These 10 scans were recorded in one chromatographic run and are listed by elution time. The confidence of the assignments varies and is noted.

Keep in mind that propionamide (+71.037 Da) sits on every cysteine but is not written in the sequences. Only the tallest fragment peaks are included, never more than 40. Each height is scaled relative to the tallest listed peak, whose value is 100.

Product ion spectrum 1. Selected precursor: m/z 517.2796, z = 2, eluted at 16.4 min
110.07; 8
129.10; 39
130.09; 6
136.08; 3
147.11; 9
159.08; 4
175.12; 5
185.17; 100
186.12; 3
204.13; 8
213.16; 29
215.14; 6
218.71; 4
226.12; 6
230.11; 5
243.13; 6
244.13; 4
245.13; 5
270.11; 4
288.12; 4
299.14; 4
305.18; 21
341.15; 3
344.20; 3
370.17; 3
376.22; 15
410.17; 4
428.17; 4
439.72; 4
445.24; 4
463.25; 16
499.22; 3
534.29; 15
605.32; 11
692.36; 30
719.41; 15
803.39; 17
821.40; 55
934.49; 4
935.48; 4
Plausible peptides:
1. VIESAASATGK (prob. 0.99)
Calculated mass: 1032.5451 Da
Marked peaks:
110.07; 8 unknown
129.10; 39 y1-H2O
130.09; 6 y1-NH3
136.08; 3 unknown
147.11; 9 y1
159.08; 4 internal SA
175.12; 5 unknown
185.17; 100 a2
186.12; 3 y2-H2O
204.13; 8 y2
213.16; 29 b2
215.14; 6 internal IE-CO
218.71; 4 unknown
226.12; 6 unknown
230.11; 5 internal SAA
243.13; 6 internal IE
244.13; 4 unknown
245.13; 5 unknown
270.11; 4 internal ESA-H2O
288.12; 4 internal ESA
299.14; 4 unknown
305.18; 21 y3
341.15; 3 unknown
344.20; 3 unknown
370.17; 3 unknown
376.22; 15 y4
410.17; 4 unknown
428.17; 4 unknown
439.72; 4 unknown
445.24; 4 y5-H2O
463.25; 16 y5
499.22; 3 unknown
534.29; 15 y6
605.32; 11 y7
692.36; 30 y8
719.41; 15 unknown
803.39; 17 y9-H2O
821.40; 55 y9
934.49; 4 y10
935.48; 4 y10 iso1

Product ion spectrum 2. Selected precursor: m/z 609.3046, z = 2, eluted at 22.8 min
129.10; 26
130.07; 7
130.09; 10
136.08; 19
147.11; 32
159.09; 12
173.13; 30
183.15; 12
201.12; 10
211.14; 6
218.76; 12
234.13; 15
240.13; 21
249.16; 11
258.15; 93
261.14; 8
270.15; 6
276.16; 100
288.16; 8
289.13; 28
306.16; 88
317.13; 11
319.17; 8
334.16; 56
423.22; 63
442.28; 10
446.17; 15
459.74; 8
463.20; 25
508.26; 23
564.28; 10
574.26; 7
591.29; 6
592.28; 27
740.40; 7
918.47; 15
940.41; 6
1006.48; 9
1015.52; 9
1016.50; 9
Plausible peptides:
1. NSPPTYDGPIR via the M+1 peak (prob. 0.65)
2. something else (prob. 0.35)
Marked peaks:
129.10; 26 unknown
130.07; 7 unknown
130.09; 10 unknown
136.08; 19 Y immonium
147.11; 32 unknown
159.09; 12 unknown
173.13; 30 unknown
183.15; 12 unknown
201.12; 10 unknown
211.14; 6 unknown
218.76; 12 unknown
234.13; 15 unknown
240.13; 21 unknown
249.16; 11 unknown
258.15; 93 unknown
261.14; 8 unknown
270.15; 6 unknown
276.16; 100 unknown
288.16; 8 unknown
289.13; 28 unknown
306.16; 88 unknown
317.13; 11 unknown
319.17; 8 unknown
334.16; 56 unknown
423.22; 63 unknown
442.28; 10 y4
446.17; 15 unknown
459.74; 8 y8^2
463.20; 25 unknown
508.26; 23 y9^2
564.28; 10 unknown
574.26; 7 unknown
591.29; 6 unknown
592.28; 27 unknown
740.40; 7 unknown
918.47; 15 y8
940.41; 6 unknown
1006.48; 9 unknown
1015.52; 9 y9
1016.50; 9 unknown

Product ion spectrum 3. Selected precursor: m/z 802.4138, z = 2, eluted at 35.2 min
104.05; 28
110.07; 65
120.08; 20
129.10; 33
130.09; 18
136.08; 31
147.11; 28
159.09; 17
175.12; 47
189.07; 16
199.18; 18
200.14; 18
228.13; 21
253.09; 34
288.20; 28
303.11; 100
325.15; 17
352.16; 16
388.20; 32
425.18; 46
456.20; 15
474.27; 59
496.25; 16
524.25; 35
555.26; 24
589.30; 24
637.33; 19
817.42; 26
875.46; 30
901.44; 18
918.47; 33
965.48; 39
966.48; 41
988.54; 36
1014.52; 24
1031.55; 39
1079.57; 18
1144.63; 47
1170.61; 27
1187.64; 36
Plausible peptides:
1. ATHDVLPLMENAYK via the M+2 peak (prob. 0.65)
2. something else (prob. 0.35)
Marked peaks:
104.05; 28 M immonium
110.07; 65 H immonium
120.08; 20 unknown
129.10; 33 y1-H2O
130.09; 18 y1-NH3
136.08; 31 Y immonium
147.11; 28 y1
159.09; 17 unknown
175.12; 47 unknown
189.07; 16 unknown
199.18; 18 unknown
200.14; 18 unknown
228.13; 21 unknown
253.09; 34 unknown
288.20; 28 unknown
303.11; 100 unknown
325.15; 17 unknown
352.16; 16 internal HDV
388.20; 32 unknown
425.18; 46 b4
456.20; 15 unknown
474.27; 59 unknown
496.25; 16 a5
524.25; 35 b5
555.26; 24 unknown
589.30; 24 unknown
637.33; 19 b6
817.42; 26 unknown
875.46; 30 unknown
901.44; 18 unknown
918.47; 33 unknown
965.48; 39 y8
966.48; 41 y8 iso1
988.54; 36 unknown
1014.52; 24 unknown
1031.55; 39 unknown
1079.57; 18 unknown
1144.63; 47 unknown
1170.61; 27 unknown
1187.64; 36 unknown

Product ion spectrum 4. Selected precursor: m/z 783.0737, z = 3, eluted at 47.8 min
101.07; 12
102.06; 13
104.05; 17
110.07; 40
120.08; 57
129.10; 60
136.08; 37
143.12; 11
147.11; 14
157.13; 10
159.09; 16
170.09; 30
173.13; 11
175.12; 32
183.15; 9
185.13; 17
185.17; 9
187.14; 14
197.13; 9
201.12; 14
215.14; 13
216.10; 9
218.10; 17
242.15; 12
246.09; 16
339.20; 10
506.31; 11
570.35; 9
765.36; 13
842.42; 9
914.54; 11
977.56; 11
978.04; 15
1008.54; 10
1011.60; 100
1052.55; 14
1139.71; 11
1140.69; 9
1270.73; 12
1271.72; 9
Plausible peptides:
1. NMM(+15.99)GAEELALMKPGAILINASR via the M+1 peak (prob. 0.85)
2. something else (prob. 0.15)
Calculated mass: 2345.1905 Da
Marked peaks:
101.07; 12 unknown
102.06; 13 E immonium
104.05; 17 M immonium
110.07; 40 unknown
120.08; 57 unknown
129.10; 60 unknown
136.08; 37 unknown
143.12; 11 unknown
147.11; 14 unknown
157.13; 10 unknown
159.09; 16 unknown
170.09; 30 unknown
173.13; 11 unknown
175.12; 32 y1
183.15; 9 unknown
185.13; 17 unknown
185.17; 9 unknown
187.14; 14 unknown
197.13; 9 unknown
201.12; 14 unknown
215.14; 13 unknown
216.10; 9 unknown
218.10; 17 a2
242.15; 12 internal GAI
246.09; 16 b2
339.20; 10 internal PGAI
506.31; 11 y10^2
570.35; 9 y11^2
765.36; 13 unknown
842.42; 9 unknown
914.54; 11 y9
977.56; 11 y19^2
978.04; 15 unknown
1008.54; 10 unknown
1011.60; 100 y10
1052.55; 14 unknown
1139.71; 11 y11
1140.69; 9 unknown
1270.73; 12 y12
1271.72; 9 unknown

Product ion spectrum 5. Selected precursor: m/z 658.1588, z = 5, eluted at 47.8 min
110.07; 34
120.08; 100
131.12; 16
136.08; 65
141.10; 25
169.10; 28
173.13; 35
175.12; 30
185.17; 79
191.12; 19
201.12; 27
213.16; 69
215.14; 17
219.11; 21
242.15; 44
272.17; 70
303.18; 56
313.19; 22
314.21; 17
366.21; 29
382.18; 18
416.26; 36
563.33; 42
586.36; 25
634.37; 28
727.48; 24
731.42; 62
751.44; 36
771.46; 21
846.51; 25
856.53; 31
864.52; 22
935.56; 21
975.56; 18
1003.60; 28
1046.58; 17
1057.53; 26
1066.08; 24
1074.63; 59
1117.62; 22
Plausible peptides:
1. VLTPAFVQHYPNQVINIHHSFLPAFIGAR (prob. 0.90)
Calculated mass: 3285.7564 Da
Marked peaks:
110.07; 34 H immonium
120.08; 100 F immonium
131.12; 16 unknown
136.08; 65 Y immonium
141.10; 25 internal PA-CO
169.10; 28 internal PA
173.13; 35 unknown
175.12; 30 y1
185.17; 79 a2
191.12; 19 internal AF-CO
201.12; 27 unknown
213.16; 69 b2
215.14; 17 internal LT
219.11; 21 internal AF
242.15; 44 internal IGA
272.17; 70 unknown
303.18; 56 y3
313.19; 22 unknown
314.21; 17 b3
366.21; 29 y7^2
382.18; 18 unknown
416.26; 36 y4
563.33; 42 y5
586.36; 25 unknown
634.37; 28 y6
727.48; 24 unknown
731.42; 62 y7
751.44; 36 unknown
771.46; 21 unknown
846.51; 25 unknown
856.53; 31 unknown
864.52; 22 unknown
935.56; 21 unknown
975.56; 18 unknown
1003.60; 28 unknown
1046.58; 17 unknown
1057.53; 26 unknown
1066.08; 24 y19^2
1074.63; 59 unknown
1117.62; 22 unknown

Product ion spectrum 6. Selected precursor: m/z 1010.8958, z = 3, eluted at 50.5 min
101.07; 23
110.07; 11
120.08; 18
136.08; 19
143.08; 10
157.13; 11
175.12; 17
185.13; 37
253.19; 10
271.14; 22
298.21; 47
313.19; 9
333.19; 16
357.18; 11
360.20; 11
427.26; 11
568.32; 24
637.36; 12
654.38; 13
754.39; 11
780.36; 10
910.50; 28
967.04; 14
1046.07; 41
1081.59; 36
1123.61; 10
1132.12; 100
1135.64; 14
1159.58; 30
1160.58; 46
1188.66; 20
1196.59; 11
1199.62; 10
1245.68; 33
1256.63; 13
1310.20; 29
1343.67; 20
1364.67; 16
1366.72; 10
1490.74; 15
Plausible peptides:
1. LALLENITAASIVITGAQDKPRPPAEGQR via the M+1 peak (prob. 0.99)
Calculated mass: 3028.6669 Da
Marked peaks:
101.07; 23 Q immonium
110.07; 11 unknown
120.08; 18 unknown
136.08; 19 unknown
143.08; 10 internal AA
157.13; 11 a2
175.12; 17 y1
185.13; 37 b2
253.19; 10 unknown
271.14; 22 unknown
298.21; 47 b3
313.19; 9 unknown
333.19; 16 unknown
357.18; 11 internal LEN
360.20; 11 y3
427.26; 11 internal ALLE
568.32; 24 y10^2
637.36; 12 b6-NH3
654.38; 13 b6
754.39; 11 y7
780.36; 10 unknown
910.50; 28 y8
967.04; 14 y18^2
1046.07; 41 y20^2
1081.59; 36 y21^2
1123.61; 10 y22-NH3^2
1132.12; 100 y22^2
1135.64; 14 y10
1159.58; 30 unknown
1160.58; 46 unknown
1188.66; 20 y23^2
1196.59; 11 unknown
1199.62; 10 unknown
1245.68; 33 y24^2
1256.63; 13 unknown
1310.20; 29 y25^2
1343.67; 20 unknown
1364.67; 16 unknown
1366.72; 10 y26^2
1490.74; 15 unknown

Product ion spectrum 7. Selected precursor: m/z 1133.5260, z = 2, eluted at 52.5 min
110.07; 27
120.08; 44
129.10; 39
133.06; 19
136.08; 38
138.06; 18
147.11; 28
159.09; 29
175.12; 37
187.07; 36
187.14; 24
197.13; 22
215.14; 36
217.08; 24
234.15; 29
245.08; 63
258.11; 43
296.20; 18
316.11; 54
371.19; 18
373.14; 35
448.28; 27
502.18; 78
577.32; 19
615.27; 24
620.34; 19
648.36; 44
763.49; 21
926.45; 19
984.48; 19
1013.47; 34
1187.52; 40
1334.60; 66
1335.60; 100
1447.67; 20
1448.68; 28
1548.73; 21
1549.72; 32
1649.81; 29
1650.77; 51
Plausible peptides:
1. DEAGEITTIFCSYDAETLSK via the M+2 peak (prob. 0.99)
Calculated mass: 2263.0202 Da
Marked peaks:
110.07; 27 unknown
120.08; 44 F immonium
129.10; 39 y1-H2O
133.06; 19 unknown
136.08; 38 Y immonium
138.06; 18 unknown
147.11; 28 y1
159.09; 29 unknown
175.12; 37 unknown
187.07; 36 internal GE
187.14; 24 internal IT-CO
197.13; 22 internal IT-H2O
215.14; 36 internal IT
217.08; 24 a2
234.15; 29 y2
245.08; 63 b2
258.11; 43 internal EAG
296.20; 18 unknown
316.11; 54 b3
371.19; 18 internal AGEI
373.14; 35 b4
448.28; 27 y4
502.18; 78 b5
577.32; 19 y5
615.27; 24 b6
620.34; 19 unknown
648.36; 44 y6
763.49; 21 unknown
926.45; 19 y8
984.48; 19 unknown
1013.47; 34 y9
1187.52; 40 y10
1334.60; 66 y11
1335.60; 100 y11 iso1
1447.67; 20 y12
1448.68; 28 y12 iso1
1548.73; 21 y13
1549.72; 32 unknown
1649.81; 29 unknown
1650.77; 51 unknown

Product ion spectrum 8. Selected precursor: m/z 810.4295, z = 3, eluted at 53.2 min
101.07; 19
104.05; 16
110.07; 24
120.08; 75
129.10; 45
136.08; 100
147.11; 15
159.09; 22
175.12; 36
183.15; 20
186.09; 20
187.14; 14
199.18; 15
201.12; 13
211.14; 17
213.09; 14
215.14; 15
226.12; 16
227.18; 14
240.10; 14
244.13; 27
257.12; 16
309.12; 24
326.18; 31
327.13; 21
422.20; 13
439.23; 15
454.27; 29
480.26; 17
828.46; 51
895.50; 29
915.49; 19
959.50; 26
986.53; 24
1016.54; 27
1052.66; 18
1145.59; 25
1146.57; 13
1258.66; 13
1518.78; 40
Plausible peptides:
1. QGASLPLDKPYLETSPWALWR via the M+1 peak (prob. 0.99)
Calculated mass: 2427.2587 Da
Marked peaks:
101.07; 19 a1
104.05; 16 unknown
110.07; 24 unknown
120.08; 75 unknown
129.10; 45 unknown
136.08; 100 Y immonium
147.11; 15 unknown
159.09; 22 W immonium
175.12; 36 y1
183.15; 20 internal LP-CO
186.09; 20 b2
187.14; 14 unknown
199.18; 15 unknown
201.12; 13 internal SL
211.14; 17 internal LP
213.09; 14 unknown
215.14; 15 unknown
226.12; 16 unknown
227.18; 14 unknown
240.10; 14 b3-NH3
244.13; 27 internal DK
257.12; 16 b3
309.12; 24 unknown
326.18; 31 unknown
327.13; 21 b4-NH3
422.20; 13 unknown
439.23; 15 b5-H2O
454.27; 29 internal PLDK
480.26; 17 unknown
828.46; 51 y6
895.50; 29 unknown
915.49; 19 y7
959.50; 26 unknown
986.53; 24 y16^2
1016.54; 27 y8
1052.66; 18 unknown
1145.59; 25 y9
1146.57; 13 unknown
1258.66; 13 y10
1518.78; 40 y12

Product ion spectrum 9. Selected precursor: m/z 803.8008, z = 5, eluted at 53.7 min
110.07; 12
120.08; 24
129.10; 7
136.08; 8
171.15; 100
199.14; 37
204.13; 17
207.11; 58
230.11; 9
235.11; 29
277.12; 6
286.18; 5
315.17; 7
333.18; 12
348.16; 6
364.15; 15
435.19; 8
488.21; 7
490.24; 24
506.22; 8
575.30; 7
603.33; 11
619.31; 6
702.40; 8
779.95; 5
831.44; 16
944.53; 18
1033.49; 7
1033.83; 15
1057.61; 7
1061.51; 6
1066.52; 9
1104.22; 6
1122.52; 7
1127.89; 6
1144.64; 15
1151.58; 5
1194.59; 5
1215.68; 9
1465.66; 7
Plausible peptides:
1. VVSFEAALVAYADREHAELLNHINQTGNFNDEIEGK via the M+1 peak (prob. 0.85)
2. something else (prob. 0.15)
Calculated mass: 4012.9555 Da
Marked peaks:
110.07; 12 H immonium
120.08; 24 F immonium
129.10; 7 y1-H2O
136.08; 8 Y immonium
171.15; 100 a2
199.14; 37 b2
204.13; 17 y2
207.11; 58 internal SF-CO
230.11; 9 internal QT
235.11; 29 internal SF
277.12; 6 internal FE
286.18; 5 b3
315.17; 7 y3-H2O
333.18; 12 y3
348.16; 6 internal FEA
364.15; 15 internal SFE
435.19; 8 internal SFEA
488.21; 7 unknown
490.24; 24 unknown
506.22; 8 unknown
575.30; 7 y5
603.33; 11 unknown
619.31; 6 unknown
702.40; 8 unknown
779.95; 5 unknown
831.44; 16 unknown
944.53; 18 unknown
1033.49; 7 y27^3
1033.83; 15 y27^3 iso1
1057.61; 7 unknown
1061.51; 6 unknown
1066.52; 9 y28^3
1104.22; 6 y29^3
1122.52; 7 y10
1127.89; 6 y30^3
1144.64; 15 unknown
1151.58; 5 y31^3
1194.59; 5 y32^3
1215.68; 9 unknown
1465.66; 7 y13

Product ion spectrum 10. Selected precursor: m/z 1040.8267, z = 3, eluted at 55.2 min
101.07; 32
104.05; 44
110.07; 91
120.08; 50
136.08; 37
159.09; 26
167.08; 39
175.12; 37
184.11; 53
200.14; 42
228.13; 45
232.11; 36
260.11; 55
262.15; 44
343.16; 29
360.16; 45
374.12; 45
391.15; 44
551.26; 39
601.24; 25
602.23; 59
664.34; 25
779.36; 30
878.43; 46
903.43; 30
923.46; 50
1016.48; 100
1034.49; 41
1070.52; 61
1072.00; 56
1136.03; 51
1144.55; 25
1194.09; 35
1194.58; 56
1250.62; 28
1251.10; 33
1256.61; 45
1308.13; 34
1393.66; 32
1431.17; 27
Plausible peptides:
1. QMMLDLVQQPEHFQHWFGEFISQSR via the M+2 peak (prob. 0.95)
Calculated mass: 3117.4589 Da
Marked peaks:
101.07; 32 a1
104.05; 44 M immonium
110.07; 91 H immonium
120.08; 50 F immonium
136.08; 37 unknown
159.09; 26 W immonium
167.08; 39 unknown
175.12; 37 y1
184.11; 53 unknown
200.14; 42 internal VQ-CO
228.13; 45 internal VQ
232.11; 36 a2
260.11; 55 b2
262.15; 44 y2
343.16; 29 unknown
360.16; 45 internal MLD
374.12; 45 b3-NH3
391.15; 44 b3
551.26; 39 unknown
601.24; 25 unknown
602.23; 59 b5-NH3
664.34; 25 unknown
779.36; 30 unknown
878.43; 46 unknown
903.43; 30 y14^2
923.46; 50 y8
1016.48; 100 y16^2
1034.49; 41 precursor-NH3^3
1070.52; 61 y9
1072.00; 56 y17-NH3^2
1136.03; 51 y18-NH3^2
1144.55; 25 y18^2
1194.09; 35 y19^2
1194.58; 56 unknown
1250.62; 28 y20^2
1251.10; 33 unknown
1256.61; 45 y10
1308.13; 34 y21^2
1393.66; 32 y11
1431.17; 27 unknown

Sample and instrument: The proteins had been digested by trypsin. For these measurements the instrument was Q Exactive.